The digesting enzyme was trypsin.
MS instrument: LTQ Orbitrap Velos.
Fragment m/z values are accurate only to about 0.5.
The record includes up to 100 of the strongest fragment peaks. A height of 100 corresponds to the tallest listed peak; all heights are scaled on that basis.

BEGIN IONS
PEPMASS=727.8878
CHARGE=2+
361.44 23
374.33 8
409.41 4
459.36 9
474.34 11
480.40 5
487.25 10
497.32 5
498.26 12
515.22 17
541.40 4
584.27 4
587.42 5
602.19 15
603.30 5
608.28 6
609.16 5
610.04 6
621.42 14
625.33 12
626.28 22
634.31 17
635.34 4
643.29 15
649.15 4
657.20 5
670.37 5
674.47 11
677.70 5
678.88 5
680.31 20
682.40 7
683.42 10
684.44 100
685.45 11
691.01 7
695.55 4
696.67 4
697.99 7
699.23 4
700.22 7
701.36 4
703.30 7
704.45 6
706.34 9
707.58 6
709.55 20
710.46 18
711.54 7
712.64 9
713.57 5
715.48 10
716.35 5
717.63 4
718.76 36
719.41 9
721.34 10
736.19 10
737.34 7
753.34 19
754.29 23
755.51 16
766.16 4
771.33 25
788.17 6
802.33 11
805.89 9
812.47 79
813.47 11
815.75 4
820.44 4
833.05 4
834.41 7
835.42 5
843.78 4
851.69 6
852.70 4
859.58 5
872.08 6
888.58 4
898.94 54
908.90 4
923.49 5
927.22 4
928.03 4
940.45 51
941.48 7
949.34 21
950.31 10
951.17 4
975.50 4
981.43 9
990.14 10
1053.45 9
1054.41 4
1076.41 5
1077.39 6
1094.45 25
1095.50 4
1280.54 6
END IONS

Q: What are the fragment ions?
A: 474.34 = y3, 587.42 = y4, 684.44 = y5, 812.47 = y7, 940.45 = y8, 515.22 = b5, 643.29 = b6, 771.33 = b8, 981.43 = b10, 1094.45 = b11, 923.49 = y8-NH3, 497.32 = b5-H2O, 498.26 = b5-NH3, 625.33 = b6-H2O, 626.28 = b6-NH3, 682.40 = b7-H2O, 753.34 = b8-H2O, 754.29 = b8-NH3, 487.25 = a5, 718.76 = precursor-H2O^2, 685.45 = y5 iso1, 813.47 = y7 iso1, 941.48 = y8 iso1, 1095.50 = b11 iso1

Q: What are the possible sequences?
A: GTENLQGAPLIWR
How sure: secure
Not ruled out: nothing close

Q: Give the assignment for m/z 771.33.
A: The peak at m/z 771.33 is b8: the first 8 residues (GTENLQGA), charge 1+.

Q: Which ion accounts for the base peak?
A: The signal at m/z 684.44 corresponds to y5, namely the last 5 residues (PLIWR), charge 1+.